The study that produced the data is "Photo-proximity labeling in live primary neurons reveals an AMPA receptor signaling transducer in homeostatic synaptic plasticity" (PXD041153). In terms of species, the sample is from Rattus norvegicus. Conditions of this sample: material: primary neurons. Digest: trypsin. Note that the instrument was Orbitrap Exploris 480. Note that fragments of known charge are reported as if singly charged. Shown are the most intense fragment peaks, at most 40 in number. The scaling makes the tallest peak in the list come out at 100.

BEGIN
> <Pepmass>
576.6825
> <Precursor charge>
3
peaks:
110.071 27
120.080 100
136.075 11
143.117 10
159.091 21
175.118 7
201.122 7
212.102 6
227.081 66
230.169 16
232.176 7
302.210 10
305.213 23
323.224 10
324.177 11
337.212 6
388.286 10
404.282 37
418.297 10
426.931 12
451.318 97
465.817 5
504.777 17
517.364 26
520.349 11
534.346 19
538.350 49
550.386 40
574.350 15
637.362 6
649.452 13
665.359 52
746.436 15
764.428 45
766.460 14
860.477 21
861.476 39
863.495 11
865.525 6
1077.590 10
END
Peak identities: [(451.318, "y1"), (538.350, "y2"), (766.460, "y4"), (865.525, "y5"), (404.282, "b1"), (665.359, "b3"), (764.428, "b4"), (863.495, "b5"), (1077.590, "b7"), (637.362, "a3"), (305.213, "whole tag")]
Assignment: [+304.2071]-VTC[+57.0215]VVVDISK[+304.2071]
Estimated confidence: 90%
Modifications: a TMTpro tag on the N-terminus, carbamidomethylation on C3 and a TMTpro tag on K10; Elemental formula: C64[13C]14H136N14[15N]4O22S; Error: +6.3 ppm; Matched intensity: 38%; Backbone bonds with an ion: 8 of 9; Neutral mass: 1727.026 Da; Stretches of unproven order: T2-C3